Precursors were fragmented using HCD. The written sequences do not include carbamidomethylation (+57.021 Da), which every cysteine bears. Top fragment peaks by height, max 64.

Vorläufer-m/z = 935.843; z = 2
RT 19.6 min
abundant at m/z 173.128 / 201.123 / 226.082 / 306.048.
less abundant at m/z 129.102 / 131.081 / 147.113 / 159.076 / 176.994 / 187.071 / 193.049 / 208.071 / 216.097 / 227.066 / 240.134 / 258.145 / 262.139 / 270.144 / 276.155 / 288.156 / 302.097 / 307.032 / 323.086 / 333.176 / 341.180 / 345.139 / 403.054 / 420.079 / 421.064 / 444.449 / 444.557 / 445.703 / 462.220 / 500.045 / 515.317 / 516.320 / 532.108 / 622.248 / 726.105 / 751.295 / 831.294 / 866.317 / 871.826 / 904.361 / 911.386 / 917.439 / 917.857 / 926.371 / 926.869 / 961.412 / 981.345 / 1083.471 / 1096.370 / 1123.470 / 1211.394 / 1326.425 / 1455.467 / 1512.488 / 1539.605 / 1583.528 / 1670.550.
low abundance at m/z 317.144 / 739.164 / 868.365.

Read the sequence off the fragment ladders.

With m/z 935.843 and charge 2+, the precursor has a neutral mass of 1869.671 Da.

y series, read from the C-terminus, starting from water plus a proton (19.018):
y1 147.113: +128.095 = K
y2 276.155: +129.042 = E
y 462.220: +186.065 = a gap that may be W, or A + D, or E + G (this step gives no order)
y 622.248: +160.028 = C(+57.02)
y 751.295: +129.047 = E
y 866.317: +115.022 = D
y 981.345: +115.028 = D
y 1096.370: +115.025 = D
y 1211.394: +115.024 = D
y 1326.425: +115.031 = D
y 1455.467: +129.042 = E
y 1512.488: +57.021 = G
y 1583.528: +71.040 = A
y 1670.550: +87.022 = S
Step from the last y ion to MH+: 200.13 = a gap that may be L/I + S, or T + V (this step gives no order)

b series, N-terminal residue first, counted from a proton (1.007):
b2 201.123: +200.116 = a gap that may be L/I + S, or T + V (this step gives no order)
b3 288.156: +87.033 = S

From these steps alone: {200.116}SAGEDDDDDEC{186.065}EK.

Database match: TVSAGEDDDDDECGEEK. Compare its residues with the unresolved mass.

The gap of 200.116 is TV, calculated 200.116.
The gap of 186.065 is GE, calculated 186.064.
Total: 1869.669 Da calculated, 1869.671 Da from the precursor.

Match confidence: 0.99
Peaks accounted for:
- y1-H2O, 129.102
- int. SA-CO, 131.081
- y1, 147.113
- int. SA, 159.076
- a2, 173.128
- int. GE, 187.071
- b2, 201.123
- int. SAG, 216.097
- y2-H2O, 258.145
- b3-H2O, 270.144
- y2, 276.155
- b3, 288.156
- int. GED, 302.097
- b4-H2O, 341.180
- int. SAGE, 345.139
- y4, 462.220
- y5, 622.248
- y6, 751.295
- y7, 866.317
- y8, 981.345
- y9, 1096.370
- y10, 1211.394
- y11, 1326.425
- y12, 1455.467
- y13, 1512.488
- y14, 1583.528
- y15, 1670.550